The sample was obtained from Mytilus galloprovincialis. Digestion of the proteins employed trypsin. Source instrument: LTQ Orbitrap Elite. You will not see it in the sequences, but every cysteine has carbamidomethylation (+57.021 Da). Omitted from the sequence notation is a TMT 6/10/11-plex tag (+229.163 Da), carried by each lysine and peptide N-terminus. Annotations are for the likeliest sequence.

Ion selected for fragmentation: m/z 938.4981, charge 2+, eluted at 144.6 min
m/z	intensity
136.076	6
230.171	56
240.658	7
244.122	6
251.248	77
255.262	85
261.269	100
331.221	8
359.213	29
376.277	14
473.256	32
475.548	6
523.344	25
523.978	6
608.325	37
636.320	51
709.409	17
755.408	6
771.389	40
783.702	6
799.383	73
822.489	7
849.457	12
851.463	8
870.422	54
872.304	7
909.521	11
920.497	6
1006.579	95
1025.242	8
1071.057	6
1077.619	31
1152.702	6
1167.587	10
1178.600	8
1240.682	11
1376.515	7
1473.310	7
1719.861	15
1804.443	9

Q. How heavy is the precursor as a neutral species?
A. M = (m/z − 1.00728) × 2 = 1874.982 Da.

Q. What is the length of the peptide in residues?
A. The peptide is 12 residues long.

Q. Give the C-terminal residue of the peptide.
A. Lysine, K.

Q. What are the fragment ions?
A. 376.277 is y1 +K, 523.344 is y2 +F, 709.409 is y4 +GE, 822.489 is y5 +L, 909.521 is y6 +S, 1006.579 is y7 +P, 1077.619 is y8 +A, 1240.682 is y9 +Y, 359.213 is b1 +E, 473.256 is b2 +N, 636.320 is b3 +Y, 799.383 is b4 +Y, 870.422 is b5 +A, 1167.587 is b8 +PSL, 331.221 is a1, 608.325 is a3, 771.389 is a4, 136.076 is imm(Y), 230.171 is whole tag

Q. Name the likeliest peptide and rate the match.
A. ENYYAPSLGEFK
Conf.: 0.99

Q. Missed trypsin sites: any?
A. It has none.